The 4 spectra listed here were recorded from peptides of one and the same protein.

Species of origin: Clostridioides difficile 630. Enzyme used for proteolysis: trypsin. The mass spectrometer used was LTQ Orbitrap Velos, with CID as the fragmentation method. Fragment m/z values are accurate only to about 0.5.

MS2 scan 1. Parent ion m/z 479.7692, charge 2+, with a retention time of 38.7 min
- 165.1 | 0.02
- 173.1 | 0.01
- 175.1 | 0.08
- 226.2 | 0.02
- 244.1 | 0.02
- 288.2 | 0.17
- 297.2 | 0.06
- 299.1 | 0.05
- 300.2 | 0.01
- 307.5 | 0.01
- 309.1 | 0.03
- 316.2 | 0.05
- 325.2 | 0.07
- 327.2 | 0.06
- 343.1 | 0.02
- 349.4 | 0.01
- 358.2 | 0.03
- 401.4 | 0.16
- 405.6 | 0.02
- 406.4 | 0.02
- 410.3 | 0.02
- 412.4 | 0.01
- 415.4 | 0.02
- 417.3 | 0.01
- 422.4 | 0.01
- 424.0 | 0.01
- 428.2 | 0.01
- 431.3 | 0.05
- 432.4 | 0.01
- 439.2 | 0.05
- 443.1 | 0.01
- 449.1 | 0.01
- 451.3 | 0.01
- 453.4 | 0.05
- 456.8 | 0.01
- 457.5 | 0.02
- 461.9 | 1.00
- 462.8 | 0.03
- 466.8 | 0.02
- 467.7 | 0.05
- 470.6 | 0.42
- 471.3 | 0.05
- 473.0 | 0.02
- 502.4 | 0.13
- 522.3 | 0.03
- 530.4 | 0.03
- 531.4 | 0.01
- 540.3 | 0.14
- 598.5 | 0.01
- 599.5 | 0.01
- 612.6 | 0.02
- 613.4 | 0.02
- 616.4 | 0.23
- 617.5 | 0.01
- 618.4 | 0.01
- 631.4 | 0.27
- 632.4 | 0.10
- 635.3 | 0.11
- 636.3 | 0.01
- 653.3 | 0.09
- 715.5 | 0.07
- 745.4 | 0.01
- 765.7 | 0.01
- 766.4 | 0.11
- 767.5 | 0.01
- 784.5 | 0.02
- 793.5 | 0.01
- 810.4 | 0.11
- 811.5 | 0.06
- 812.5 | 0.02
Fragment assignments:
175.1 → y1
288.2 → y2
325.2 → b3-H2O
358.2 → y6²⁺
401.4 → y3
439.2 → b4-H2O
470.6 → parent-H2O²⁺
502.4 → y4
530.4 → a5
540.3 → b5-H2O
616.4 → y5
617.5 → y5 M+1
653.3 → b6-H2O
715.5 → y6
766.4 → b7-H2O
Candidate: ENVNTLLR 99%

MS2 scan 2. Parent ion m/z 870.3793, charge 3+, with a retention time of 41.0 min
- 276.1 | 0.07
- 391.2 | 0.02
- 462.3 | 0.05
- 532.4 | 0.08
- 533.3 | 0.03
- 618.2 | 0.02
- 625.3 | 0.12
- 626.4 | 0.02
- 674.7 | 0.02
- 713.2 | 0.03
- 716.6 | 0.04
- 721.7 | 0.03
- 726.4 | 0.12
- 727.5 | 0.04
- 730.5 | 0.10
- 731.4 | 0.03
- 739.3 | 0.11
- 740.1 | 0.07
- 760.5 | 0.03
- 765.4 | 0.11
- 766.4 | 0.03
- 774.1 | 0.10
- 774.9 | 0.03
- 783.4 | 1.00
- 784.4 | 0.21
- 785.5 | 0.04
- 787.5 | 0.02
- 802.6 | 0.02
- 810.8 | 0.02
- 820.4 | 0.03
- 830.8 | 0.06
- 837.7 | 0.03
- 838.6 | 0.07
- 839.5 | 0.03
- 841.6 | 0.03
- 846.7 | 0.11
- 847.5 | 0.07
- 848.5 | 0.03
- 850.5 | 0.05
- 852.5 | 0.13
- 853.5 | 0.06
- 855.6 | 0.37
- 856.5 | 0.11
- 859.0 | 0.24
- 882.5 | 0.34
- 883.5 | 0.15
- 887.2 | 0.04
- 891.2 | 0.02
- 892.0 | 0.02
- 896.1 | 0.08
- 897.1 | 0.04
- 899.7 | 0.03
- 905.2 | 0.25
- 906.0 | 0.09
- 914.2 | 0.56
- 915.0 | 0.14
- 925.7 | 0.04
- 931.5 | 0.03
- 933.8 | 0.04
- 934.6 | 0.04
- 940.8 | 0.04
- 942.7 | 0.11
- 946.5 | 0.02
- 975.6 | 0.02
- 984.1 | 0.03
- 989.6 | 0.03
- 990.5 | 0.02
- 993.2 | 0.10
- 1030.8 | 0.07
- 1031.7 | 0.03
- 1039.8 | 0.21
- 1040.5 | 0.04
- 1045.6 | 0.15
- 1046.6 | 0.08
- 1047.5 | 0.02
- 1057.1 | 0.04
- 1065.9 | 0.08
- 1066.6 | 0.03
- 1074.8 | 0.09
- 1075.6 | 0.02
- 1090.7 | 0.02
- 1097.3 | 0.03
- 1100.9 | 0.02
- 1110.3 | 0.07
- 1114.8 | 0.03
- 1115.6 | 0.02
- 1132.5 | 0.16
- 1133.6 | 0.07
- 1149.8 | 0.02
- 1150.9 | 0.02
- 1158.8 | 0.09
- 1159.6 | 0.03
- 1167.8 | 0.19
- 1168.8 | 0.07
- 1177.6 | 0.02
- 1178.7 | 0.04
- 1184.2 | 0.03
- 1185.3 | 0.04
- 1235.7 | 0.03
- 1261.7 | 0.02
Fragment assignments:
276.1 → y2
391.2 → y3
462.3 → y4
532.4 → b5
533.3 → b5 M+1
625.3 → y5
626.4 → y5 M+1
726.4 → y6
727.5 → y6 M+1
730.5 → b15-H2O²⁺ or b7
739.3 → b15²⁺
760.5 → y14²⁺
765.4 → y7-H2O
783.4 → y7
784.4 → y7 M+1
787.5 → b8
855.6 → b17-H2O²⁺
882.5 → y8
883.5 → y8 M+1
914.2 → b18²⁺
942.7 → b19²⁺
989.6 → b10
990.5 → b10 M+1
993.2 → b20²⁺
1039.8 → y20²⁺
1045.6 → y9
1046.6 → y9 M+1
1074.8 → b21²⁺
1090.7 → b11
1132.5 → y10
1133.6 → y10 M+1
1167.8 → b23²⁺
1177.6 → b12
1261.7 → y11
Candidate: NKSSDPTGSDTSGNESYVGTYADTR 99%

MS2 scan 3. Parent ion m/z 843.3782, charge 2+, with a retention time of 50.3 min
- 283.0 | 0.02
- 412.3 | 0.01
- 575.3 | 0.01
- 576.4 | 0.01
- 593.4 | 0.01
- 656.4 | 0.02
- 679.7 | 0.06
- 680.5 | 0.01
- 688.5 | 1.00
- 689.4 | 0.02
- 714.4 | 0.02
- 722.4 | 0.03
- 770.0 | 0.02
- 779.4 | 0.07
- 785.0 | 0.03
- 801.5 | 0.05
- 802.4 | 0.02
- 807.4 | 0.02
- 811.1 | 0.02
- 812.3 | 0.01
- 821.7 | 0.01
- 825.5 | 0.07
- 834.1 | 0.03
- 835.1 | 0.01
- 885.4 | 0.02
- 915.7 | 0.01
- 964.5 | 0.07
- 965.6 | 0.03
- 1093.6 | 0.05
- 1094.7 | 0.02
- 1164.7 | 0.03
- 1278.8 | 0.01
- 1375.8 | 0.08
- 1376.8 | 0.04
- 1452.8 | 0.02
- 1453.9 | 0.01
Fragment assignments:
575.3 → b5-H2O
688.5 → y12²⁺
714.4 → y6
722.4 → b6
770.0 → y13²⁺
801.5 → y7
802.4 → y7 M+1
885.4 → b7
964.5 → y8
965.6 → y8 M+1
1093.6 → y9
1094.7 → y9 M+1
1164.7 → y10
1375.8 → y12
1376.8 → y12 M+1
1452.8 → b12
1453.9 → b12 M+1
Candidate: FYPNAEYSSM[Oxidation]FVSK 99%

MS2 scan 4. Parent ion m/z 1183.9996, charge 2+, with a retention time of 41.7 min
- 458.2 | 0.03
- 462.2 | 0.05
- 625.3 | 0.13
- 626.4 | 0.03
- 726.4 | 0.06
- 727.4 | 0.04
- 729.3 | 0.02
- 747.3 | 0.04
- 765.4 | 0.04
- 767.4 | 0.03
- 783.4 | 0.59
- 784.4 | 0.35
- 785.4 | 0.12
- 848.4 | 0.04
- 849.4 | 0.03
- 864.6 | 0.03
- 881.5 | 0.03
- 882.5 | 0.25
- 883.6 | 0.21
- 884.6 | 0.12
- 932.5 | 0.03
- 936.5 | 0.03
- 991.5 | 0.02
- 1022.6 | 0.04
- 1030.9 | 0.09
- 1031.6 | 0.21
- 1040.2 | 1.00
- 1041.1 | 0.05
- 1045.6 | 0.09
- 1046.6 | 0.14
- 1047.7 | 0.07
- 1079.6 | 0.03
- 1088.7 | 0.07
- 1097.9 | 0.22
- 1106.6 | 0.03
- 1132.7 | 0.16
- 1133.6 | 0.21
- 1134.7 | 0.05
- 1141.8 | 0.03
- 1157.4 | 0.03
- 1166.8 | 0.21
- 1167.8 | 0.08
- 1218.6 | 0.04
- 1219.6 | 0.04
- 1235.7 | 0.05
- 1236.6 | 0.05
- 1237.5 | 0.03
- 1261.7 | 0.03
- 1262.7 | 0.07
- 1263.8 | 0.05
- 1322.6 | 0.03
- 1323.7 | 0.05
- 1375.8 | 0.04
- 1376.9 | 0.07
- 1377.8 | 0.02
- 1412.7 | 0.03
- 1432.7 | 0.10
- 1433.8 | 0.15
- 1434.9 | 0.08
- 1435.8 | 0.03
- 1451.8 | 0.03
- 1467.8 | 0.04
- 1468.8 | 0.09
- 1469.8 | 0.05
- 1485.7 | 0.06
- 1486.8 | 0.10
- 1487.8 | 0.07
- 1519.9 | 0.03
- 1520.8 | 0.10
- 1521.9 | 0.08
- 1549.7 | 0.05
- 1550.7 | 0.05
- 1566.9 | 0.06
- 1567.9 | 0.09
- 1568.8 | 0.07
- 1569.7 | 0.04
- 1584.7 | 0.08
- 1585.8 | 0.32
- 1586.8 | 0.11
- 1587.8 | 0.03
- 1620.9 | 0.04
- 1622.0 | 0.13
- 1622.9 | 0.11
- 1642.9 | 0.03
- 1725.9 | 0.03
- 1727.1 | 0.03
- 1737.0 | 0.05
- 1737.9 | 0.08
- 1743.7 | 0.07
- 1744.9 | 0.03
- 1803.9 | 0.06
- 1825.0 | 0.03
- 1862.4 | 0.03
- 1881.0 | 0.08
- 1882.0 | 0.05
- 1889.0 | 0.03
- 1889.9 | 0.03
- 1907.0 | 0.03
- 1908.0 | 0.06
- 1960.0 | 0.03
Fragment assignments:
462.2 → y4
625.3 → y5
626.4 → y5 M+1
726.4 → y6
729.3 → b8-H2O
747.3 → b8
765.4 → y7-H2O
783.4 → y7
784.4 → y7 M+1
848.4 → b9
864.6 → y8-H2O
882.5 → y8
1045.6 → y9
1106.6 → b12
1132.7 → y10
1235.7 → b13
1236.6 → b13 M+1
1261.7 → y11
1322.6 → b14
1375.8 → y12
1432.7 → y13
1468.8 → b15-NH3
1469.8 → b15-NH3 M+1
1485.7 → b15
1519.9 → y14
1584.7 → b16
1620.9 → y15
Candidate: SSDPTGSDTSGNESYVGTYADTR 99%

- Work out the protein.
  Cell surface protein cwp19 (cwp19, Q183K2).

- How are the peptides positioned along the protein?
  ENVNTLLR (225-232), NKSSDPTGSDTSGNESYVGTYADTR (257-281), SSDPTGSDTSGNESYVGTYADTR (259-281), FYPNAEYSSMFVSK (626-639).

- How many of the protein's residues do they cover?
  Sequence coverage: 47/703 residues, 7%.